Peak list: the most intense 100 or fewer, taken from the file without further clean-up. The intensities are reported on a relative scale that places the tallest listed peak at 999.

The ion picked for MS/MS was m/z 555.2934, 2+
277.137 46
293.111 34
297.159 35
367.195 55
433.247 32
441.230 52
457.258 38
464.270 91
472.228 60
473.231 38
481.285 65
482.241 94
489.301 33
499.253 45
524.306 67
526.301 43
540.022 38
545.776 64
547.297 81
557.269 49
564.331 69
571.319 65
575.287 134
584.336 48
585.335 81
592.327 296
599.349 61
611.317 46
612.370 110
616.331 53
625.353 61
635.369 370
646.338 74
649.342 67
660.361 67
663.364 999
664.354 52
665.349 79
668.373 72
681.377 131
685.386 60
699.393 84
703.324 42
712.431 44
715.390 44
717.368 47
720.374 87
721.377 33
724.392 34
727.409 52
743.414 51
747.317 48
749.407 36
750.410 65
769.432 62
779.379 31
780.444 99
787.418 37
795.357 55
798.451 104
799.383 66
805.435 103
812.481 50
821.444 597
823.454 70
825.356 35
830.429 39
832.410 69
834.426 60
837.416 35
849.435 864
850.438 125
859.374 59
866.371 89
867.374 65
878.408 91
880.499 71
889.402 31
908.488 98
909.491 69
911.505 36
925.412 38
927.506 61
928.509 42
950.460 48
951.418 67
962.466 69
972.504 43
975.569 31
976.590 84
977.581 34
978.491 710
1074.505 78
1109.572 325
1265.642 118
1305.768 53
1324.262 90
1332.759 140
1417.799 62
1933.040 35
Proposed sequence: HRVAQAWEL - 99%
Mods: none | Elemental formula: C50H76N16O13 | Calculated monoisotopic mass: 1108.5778 Da | Precursor mass error: -5.0 ppm | Explained intensity: 49% | Bonds covered: 7 of 8 | From protein: Sphingomyelin phosphodiesterase 2 (SMPD2, O60906) | Protein positions: 151-159 | Taxon: Homo sapiens
Assigned peaks:
* 277.137 = b2-NH3
* 464.270 = b4
* 564.331 = a5
* 575.287 = b5-NH3
* 592.327 = b5
* 635.369 = a6
* 646.338 = y5
* 663.364 = b6
* 717.368 = y6
* 799.383 = y7-NH3
* 821.444 = a7
* 832.410 = b7-NH3
* 849.435 = b7
* 850.438 = b7 M+1
* 972.504 = y8
* 978.491 = b8
* 1109.572 = precursor

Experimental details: Material from Homo sapiens was analysed. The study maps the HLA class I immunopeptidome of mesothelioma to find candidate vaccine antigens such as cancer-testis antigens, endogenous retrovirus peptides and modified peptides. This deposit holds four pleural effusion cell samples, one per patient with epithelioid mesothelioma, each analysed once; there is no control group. The sample: material: pleural effusion cells; clinical group: epithelioid malignant pleural mesothelioma; extract: HLA class I peptides (W6/32 immunoprecipitation). Sample preparation did not include digestion with a protease. What were the spectra measured on? Bruker Daltonics timsTOF series.